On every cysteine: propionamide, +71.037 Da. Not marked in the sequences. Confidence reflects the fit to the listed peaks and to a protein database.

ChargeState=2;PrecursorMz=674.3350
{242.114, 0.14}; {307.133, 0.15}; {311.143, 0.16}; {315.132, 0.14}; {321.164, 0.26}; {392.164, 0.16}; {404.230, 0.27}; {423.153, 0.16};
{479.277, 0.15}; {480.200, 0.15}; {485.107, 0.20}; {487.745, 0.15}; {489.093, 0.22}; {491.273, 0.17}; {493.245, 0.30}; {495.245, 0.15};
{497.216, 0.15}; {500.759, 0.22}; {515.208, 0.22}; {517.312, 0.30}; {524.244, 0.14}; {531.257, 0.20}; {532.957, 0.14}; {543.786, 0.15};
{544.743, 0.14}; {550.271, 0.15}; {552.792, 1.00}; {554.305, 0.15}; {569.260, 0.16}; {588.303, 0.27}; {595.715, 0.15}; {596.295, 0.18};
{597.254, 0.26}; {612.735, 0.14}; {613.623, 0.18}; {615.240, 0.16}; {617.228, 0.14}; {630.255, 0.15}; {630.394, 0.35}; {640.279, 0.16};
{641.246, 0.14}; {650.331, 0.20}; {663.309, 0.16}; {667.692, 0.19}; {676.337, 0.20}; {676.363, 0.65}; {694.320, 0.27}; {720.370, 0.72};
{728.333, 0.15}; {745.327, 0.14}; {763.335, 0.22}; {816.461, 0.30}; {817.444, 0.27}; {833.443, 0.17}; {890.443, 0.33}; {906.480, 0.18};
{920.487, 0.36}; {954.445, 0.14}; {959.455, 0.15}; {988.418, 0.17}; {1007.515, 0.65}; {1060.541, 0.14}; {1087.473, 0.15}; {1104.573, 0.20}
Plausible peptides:
* GDAPSSLAASGICK [secure]
Modified residues: only the fixed ones
Elemental formula: C55H94N16O21S
Calculated monoisotopic mass: 1346.6500 Da
Precursor error: +4.0 ppm
Source protein: GTPase-activating Rap/Ran-GAP domain-like protein 3 (GARNL3, Q5VVW2)
Location: 462-475
Organism: Homo sapiens
Neutral mass: 1346.655 Da
Annotation: {"321.164": "y2", "491.273": "y4", "515.208": "b6", "543.786": "y11-H2O^2+", "552.792": "y11^2+", "588.303": "y12^2+", "720.370": "y7", "833.443": "y8", "920.487": "y9", "1007.515": "y10", "1104.573": "y11"}

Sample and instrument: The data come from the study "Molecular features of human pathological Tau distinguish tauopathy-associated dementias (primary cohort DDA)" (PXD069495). Derived from Homo sapiens. Conditions of this sample: material: cerebral cortex; clinical group: chronic traumatic encephalopathy; extract: sarkosyl-insoluble fraction. Proteins were cut into peptides with trypsin. Recorded on timsTOF Pro.